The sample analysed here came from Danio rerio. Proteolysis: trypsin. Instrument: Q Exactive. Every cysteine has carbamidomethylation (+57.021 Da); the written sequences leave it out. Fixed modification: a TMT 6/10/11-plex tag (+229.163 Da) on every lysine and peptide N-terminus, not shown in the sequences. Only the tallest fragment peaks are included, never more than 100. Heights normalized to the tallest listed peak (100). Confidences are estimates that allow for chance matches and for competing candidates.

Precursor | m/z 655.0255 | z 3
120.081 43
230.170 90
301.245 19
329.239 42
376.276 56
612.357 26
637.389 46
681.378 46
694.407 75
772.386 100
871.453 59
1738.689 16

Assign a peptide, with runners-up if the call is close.
VPADCVLGEVGGGFK, probability 99%

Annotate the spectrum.
120.081 (F immonium), 230.170 (cleaved tag), 301.245 (a1), 329.239 (b1), 376.276 (y1), 612.357 (b4), 637.389 (y4), 694.407 (y5), 772.386 (b5), 871.453 (b6)

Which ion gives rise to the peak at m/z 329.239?
The signal at m/z 329.239 is annotated b1: the first residue (V), charge 1+.

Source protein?
Very long-chain specific acyl-CoA dehydrogenase, mitochondrial (acadvl, A0AB32TU96), residues 322 to 336.

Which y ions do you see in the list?
y1, y4 and y5.

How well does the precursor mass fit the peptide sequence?
m/z calculated: 655.0290. Resulting error: -5.3 ppm.